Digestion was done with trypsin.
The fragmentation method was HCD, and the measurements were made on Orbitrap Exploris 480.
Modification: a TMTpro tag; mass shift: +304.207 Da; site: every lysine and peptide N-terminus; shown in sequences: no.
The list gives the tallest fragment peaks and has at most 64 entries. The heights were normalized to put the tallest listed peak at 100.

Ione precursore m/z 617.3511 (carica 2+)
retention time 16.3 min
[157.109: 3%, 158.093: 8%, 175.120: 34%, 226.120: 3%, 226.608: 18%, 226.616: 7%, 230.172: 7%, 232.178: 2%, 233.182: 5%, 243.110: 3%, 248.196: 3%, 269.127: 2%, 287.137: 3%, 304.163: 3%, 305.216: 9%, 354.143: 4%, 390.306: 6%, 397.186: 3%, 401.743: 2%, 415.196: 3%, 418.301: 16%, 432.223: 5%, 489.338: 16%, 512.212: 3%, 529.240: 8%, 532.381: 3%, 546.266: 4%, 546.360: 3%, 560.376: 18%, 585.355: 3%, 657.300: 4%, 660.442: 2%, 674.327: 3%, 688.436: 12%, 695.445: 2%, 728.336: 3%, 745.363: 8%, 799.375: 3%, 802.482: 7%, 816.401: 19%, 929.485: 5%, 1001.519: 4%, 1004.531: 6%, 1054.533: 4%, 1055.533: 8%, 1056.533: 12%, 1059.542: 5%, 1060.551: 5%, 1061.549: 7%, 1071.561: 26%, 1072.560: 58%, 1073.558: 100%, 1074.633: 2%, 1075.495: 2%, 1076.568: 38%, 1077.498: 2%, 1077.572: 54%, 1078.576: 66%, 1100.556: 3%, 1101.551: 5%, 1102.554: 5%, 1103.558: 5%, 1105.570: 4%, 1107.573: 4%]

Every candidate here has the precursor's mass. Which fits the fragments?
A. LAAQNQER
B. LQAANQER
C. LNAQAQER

Answer: A

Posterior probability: 0.99
Ions assigned: 175.12 y1+, 304.16 y2+, 432.22 y3+, 546.27 y4+, 674.33 y5+, 745.36 y6+, 816.40 y7+, 418.30 b1+, 489.34 b2+, 560.38 b3+, 688.44 b4+, 802.48 b5+, 157.11 y1-H2O+, 158.09 y1-NH3+, 287.14 y2-NH3+, 415.20 y3-NH3+, 529.24 y4-NH3+, 657.30 y5-NH3+, 728.34 y6-NH3+, 799.38 y7-NH3+, 390.31 a1+, 532.38 a3+, 660.44 a4+, 305.22 tag ion